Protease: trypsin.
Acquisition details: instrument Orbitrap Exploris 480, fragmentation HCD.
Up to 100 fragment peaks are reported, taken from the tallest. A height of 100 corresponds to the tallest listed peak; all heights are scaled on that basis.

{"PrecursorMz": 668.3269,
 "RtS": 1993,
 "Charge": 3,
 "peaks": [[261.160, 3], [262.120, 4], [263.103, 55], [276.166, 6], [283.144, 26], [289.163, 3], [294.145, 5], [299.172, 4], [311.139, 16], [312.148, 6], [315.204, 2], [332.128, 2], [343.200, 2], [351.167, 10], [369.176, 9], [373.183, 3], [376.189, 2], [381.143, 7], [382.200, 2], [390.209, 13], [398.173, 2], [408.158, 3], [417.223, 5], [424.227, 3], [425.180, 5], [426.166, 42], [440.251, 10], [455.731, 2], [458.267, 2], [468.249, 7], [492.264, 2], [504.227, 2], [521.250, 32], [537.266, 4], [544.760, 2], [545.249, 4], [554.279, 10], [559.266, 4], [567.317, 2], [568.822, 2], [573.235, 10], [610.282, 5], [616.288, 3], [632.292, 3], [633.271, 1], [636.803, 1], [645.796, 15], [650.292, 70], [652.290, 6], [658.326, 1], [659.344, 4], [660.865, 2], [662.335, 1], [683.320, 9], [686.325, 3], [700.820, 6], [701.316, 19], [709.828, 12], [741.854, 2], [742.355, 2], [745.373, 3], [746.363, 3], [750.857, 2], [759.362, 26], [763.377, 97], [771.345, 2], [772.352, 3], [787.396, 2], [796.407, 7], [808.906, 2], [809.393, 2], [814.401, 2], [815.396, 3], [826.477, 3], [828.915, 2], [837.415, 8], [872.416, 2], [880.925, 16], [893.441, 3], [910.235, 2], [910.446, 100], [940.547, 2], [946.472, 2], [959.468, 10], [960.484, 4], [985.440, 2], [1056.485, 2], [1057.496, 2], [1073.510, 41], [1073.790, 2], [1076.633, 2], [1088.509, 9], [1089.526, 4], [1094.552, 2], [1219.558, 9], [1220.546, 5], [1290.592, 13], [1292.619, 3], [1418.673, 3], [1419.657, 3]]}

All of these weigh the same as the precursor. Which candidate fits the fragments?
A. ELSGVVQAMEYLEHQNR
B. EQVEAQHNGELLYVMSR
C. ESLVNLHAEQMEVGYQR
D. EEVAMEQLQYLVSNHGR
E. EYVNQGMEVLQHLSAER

Candidate A. Ion matches (b and y): 18 for A, 1 for B, 2 for C, 0 for D and 0 for E.

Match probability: 99%
Annotation:
289.163	y(2)
299.172	internal-VQA
332.128	internal-AME
343.200	internal-SGVV
369.176	b(4)-H2O
417.223	y(3)
468.249	b(5)-H2O
544.760	y(8)++
554.279	y(4)
567.317	b(6)-H2O
610.282	y(9)++
636.803	y(10)-H2O++
645.796	y(10)++
662.335	prec-H2O+++
683.320	y(5)
700.820	y(11)-H2O++
701.316	y(11)-NH3++
709.828	y(11)++
750.857	y(12)-NH3++
759.362	y(12)++
796.407	y(6)
808.906	y(13)++
837.415	y(14)++
872.416	y(15)-NH3++
880.925	y(15)++
959.468	y(7)
1088.509	y(8)
1219.558	y(9)
1290.592	y(10)
1418.673	y(11)
Probable co-eluting peptide: NFYFLEMNTR, charge 2, m/z 667.81; its peaks: b(2) 262.120, y(2) 276.166, y(3) 390.209, b(3) 425.180, y(4) 521.250, y(5) 650.292, y(6) 763.377, y(7) 910.446, y(8) 1073.510